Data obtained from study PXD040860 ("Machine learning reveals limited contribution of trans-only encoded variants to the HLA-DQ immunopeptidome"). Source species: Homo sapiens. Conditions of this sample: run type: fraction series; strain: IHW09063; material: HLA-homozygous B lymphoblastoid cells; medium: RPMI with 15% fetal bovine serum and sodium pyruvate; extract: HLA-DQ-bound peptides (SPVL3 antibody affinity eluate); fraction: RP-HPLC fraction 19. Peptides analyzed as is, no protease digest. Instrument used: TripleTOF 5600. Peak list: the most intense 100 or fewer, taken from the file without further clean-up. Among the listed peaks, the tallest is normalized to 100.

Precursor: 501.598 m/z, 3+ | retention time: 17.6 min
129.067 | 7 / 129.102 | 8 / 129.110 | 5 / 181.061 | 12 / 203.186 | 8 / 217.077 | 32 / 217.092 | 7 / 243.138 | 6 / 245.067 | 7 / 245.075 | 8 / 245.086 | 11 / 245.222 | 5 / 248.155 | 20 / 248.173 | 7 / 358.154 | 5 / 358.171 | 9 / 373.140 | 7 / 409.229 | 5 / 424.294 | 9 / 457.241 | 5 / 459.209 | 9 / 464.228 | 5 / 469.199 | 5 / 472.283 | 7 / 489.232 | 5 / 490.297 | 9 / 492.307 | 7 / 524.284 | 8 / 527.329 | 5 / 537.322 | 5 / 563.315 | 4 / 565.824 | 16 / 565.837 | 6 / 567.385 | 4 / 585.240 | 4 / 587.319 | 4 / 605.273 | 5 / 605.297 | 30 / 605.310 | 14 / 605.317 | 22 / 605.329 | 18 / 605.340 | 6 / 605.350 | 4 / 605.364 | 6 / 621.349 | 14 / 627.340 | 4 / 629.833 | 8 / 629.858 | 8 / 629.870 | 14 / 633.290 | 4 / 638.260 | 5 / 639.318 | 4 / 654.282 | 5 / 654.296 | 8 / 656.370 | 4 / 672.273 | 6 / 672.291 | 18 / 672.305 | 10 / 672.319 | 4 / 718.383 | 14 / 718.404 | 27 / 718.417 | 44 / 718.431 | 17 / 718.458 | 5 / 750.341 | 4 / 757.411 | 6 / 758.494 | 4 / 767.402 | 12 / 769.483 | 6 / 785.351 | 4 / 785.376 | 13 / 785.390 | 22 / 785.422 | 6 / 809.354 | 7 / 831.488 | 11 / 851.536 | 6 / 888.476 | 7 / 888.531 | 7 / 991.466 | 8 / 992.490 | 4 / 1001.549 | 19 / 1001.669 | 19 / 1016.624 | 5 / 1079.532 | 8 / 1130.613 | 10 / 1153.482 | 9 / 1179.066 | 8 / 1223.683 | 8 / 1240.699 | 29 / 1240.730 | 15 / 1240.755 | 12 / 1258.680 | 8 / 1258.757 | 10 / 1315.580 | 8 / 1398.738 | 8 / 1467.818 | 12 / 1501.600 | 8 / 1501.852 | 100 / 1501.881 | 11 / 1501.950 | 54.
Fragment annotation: y2 +TK = 248.155, y4 +EI = 490.297, y5 +D = 605.317, y6 +I = 718.404, y7 +L = 831.488, y8 +G = 888.531, y9 +K = 1016.624, y10 +N = 1130.613, y10²⁺ = 565.824, y11 +Q = 1258.680, y11²⁺ = 629.858, b2 +DE = 245.075, b3 +Q = 373.140, b6 +NKG = 672.291, b7 +L = 785.376, y1-H2O = 129.102, y4-H2O = 472.283, y5-H2O = 587.319, y11-H2O = 1240.699, y11-NH3²⁺ = 621.349, b6-H2O = 654.282, b7-H2O = 767.402, a2 = 217.077, int. DEIT = 459.209
Best candidate: DEQNKGLIDEITK
Conf.: 99%
Formula: C63H107N17O25 | Bonds covered: 9 of 12 | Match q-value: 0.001 | Species: Homo sapiens | Order not fixed by the main ion series: D1-E2, E10-I11, T12-K13